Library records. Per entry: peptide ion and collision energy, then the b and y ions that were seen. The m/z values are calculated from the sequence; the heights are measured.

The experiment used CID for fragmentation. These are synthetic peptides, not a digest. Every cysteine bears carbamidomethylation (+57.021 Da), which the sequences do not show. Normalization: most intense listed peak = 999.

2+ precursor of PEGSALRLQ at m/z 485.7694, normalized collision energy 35
147.076	28	y1
227.103	324	b2
260.160	44	y2
284.124	78	b3
300.695	9	y5++
344.211	6	y6++
356.193	18	b7++
371.156	54	b4
412.735	94	b8++
416.262	118	y3
437.243	10	y8++
442.193	76	b5
529.346	186	y4
555.277	43	b6
600.383	170	y5
687.415	99	y6
711.378	59	b7
744.436	999	y7
824.462	134	b8
873.479	177	y8

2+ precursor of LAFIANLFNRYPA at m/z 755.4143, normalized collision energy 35
332.197	29	b3
350.171	84	y3
384.195	1	y6++
440.737	1	y7++
445.281	23	b4
506.272	83	y4
516.318	36	b5
533.277	1	y9++
580.832	722	b10++
589.819	7	y10++
620.315	101	y5
630.361	19	b6
662.364	387	b11++
710.890	98	b12++
743.445	32	b7
767.383	184	y6
880.468	38	y7
890.513	37	b8
994.510	102	y8
1004.556	42	b9
1065.548	72	y9
1160.657	226	b10
1178.632	16	y10
1323.721	999	b11
1325.700	72	y11
1396.737	1	y12
1420.774	1	b12

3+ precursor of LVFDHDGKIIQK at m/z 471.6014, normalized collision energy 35
138.089	2	y2++
147.113	37	y1
194.631	2	y3++
213.160	516	b2
251.173	15	y4++
275.171	33	y2
306.661	6	b5++
315.221	36	y5++
343.732	999	y6++
360.228	32	b3
364.174	11	b6++
388.255	75	y3
392.685	20	b7++
401.245	223	y7++
456.732	75	b8++
475.255	7	b4
501.340	125	y4
513.274	34	b9++
527.288	295	y9++
569.816	50	b10++
612.314	29	b5
629.434	20	y5
633.846	72	b11++
650.356	465	y11++
686.456	87	y6
727.341	419	b6
784.362	15	b7
801.483	43	y7
912.457	8	b8
938.542	5	y8
1025.542	4	b9
1138.625	4	b10

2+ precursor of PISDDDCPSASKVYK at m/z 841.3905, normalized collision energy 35
298.176	35	b3
310.176	97	y2
409.245	73	y3
413.203	139	b4
440.250	5	y8++
520.266	74	y9++
528.230	201	b5
537.340	42	y4
577.779	32	y10++
624.372	155	y5
635.293	106	y11++
637.272	11	b12++
643.257	557	b6
686.806	121	b13++
692.806	55	y12++
695.409	82	y6
736.322	999	y13++
768.338	123	b14++
782.441	67	y7
792.864	210	y14++
803.288	112	b7
879.493	701	y8
900.340	9	b8
987.372	24	b9
1039.524	817	y9
1058.410	79	b10
1145.442	55	b11
1154.551	366	y10
1269.578	300	y11
1273.536	144	b12
1372.605	198	b13
1384.605	92	y12
1471.637	362	y13
1535.668	78	b14
1584.721	15	y14

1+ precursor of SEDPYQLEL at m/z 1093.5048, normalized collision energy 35
332.109	5	b3
374.229	1	y3
429.162	2	b4
502.287	97	y4
592.225	16	b5
665.350	7	y5
720.284	236	b6
762.403	277	y6
833.368	849	b7
877.430	130	y7
962.410	999	b8
1006.473	1	y8

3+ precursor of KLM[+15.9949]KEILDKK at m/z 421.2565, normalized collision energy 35
147.113	87	y1
195.114	6	b3++
242.186	10	b2
252.163	7	y4++
259.162	8	b4++
275.208	370	y2
308.705	84	y5++
323.683	30	b5++
373.226	41	y6++
380.225	121	b6++
389.222	44	b3
390.235	72	y3
436.767	41	b7++
494.281	999	b8++
503.319	132	y4
510.792	30	y8++
517.317	61	b4
558.328	237	b9++
567.334	494	y9++
616.403	53	y5
646.359	30	b5
745.445	11	y6
759.443	9	b6
872.527	10	b7
873.540	6	y7
987.554	15	b8
1020.576	1	y8

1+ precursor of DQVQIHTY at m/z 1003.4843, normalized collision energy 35
283.129	5	y2
343.161	46	b3
420.188	369	y3
471.220	115	b4
533.272	89	y4
584.304	216	b5
661.330	79	y5
721.363	700	b6
760.399	100	y6
822.410	999	b7
888.457	197	y7

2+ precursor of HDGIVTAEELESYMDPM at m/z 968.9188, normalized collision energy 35
310.115	7	b3
362.138	182	y3
412.201	38	b8++
423.199	24	b4
493.179	52	y4
522.267	146	b5
533.264	6	b10++
597.786	16	b11++
623.315	80	b6
641.302	38	b12++
656.242	163	y5
694.352	130	b7
722.833	96	b13++
743.274	264	y6
788.353	35	b14++
823.394	310	b8
845.867	116	b15++
872.316	260	y7
894.393	269	b16++
952.437	259	b9
985.401	50	y8
1065.521	273	b10
1114.443	146	y9
1194.564	667	b11
1243.486	77	y10
1281.596	260	b12
1314.523	34	y11
1415.571	118	y12
1444.659	196	b13
1514.639	21	y13
1575.700	414	b14
1690.726	999	b15

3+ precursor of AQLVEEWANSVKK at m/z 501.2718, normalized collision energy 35
147.113	1	y1
200.103	82	b2
231.158	1	y4++
275.208	1	y2
288.179	1	y5++
313.187	29	b3
374.276	1	y3
412.255	6	b4
416.737	15	y7++
461.308	1	y4
481.259	9	y8++
541.298	2	b5
545.780	44	y9++
575.351	4	y5
595.314	127	y10++
646.388	5	y6
651.856	999	y11++
670.341	3	b6
678.351	3	b12++
715.886	31	y12++
832.468	2	y7
856.420	1	b7
927.457	1	b8
961.510	1	y8
1041.500	1	b9
1090.553	1	y9
1227.600	1	b11

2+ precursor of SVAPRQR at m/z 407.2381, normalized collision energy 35
175.119	411	y1
187.108	561	b2
256.153	57	b5++
258.145	124	b3
278.669	575	y4++
303.178	164	y2
314.188	999	y5++
320.182	81	b6++
355.198	111	b4
363.722	328	y6++
459.279	103	y3
511.299	137	b5
556.331	248	y4
627.369	205	y5
639.357	234	b6
726.437	9	y6